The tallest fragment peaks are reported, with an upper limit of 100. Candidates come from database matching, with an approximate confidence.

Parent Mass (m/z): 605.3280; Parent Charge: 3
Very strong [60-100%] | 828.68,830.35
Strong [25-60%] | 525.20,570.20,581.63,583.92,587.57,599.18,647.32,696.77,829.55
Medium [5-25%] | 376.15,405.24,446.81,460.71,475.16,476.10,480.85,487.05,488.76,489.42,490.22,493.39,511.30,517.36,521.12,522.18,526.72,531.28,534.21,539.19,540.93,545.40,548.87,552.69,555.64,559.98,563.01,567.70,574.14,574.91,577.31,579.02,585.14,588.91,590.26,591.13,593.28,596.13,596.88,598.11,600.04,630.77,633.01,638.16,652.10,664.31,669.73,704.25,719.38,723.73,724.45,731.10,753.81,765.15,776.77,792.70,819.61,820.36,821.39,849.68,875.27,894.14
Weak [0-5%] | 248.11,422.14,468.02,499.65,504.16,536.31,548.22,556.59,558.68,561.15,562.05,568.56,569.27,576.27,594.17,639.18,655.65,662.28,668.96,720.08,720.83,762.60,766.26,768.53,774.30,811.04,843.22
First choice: (+229.16)-GK(+229.16)FEELMVC(+57.02)SR (prob. 95%)
PTMs: a TMT 6/10/11-plex tag on the N-terminus, a TMT 6/10/11-plex tag on K2 and carbamidomethylation on C9
Formula: C73[13C]8H134N18[15N]2O22S2
Theoretical neutral mass: 1812.9632 Da
Intensity explained: 17%
Taxon: Mus musculus
Measured neutral mass: 1812.962 Da
Marked peaks: 422.14 y3, 460.71 b4^2, 525.20 b5^2, 581.63 b6^2, 647.32 b7^2, 652.10 y5, 696.77 b8^2, 776.77 b9^2, 820.36 b10^2

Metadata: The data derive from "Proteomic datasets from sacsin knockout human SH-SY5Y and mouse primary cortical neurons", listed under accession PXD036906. Organism(s): Mus musculus. Cleaved with trypsin. Which fragmentation method? CID. Low-resolution MS/MS; allow 0.5 m/z on fragment masses.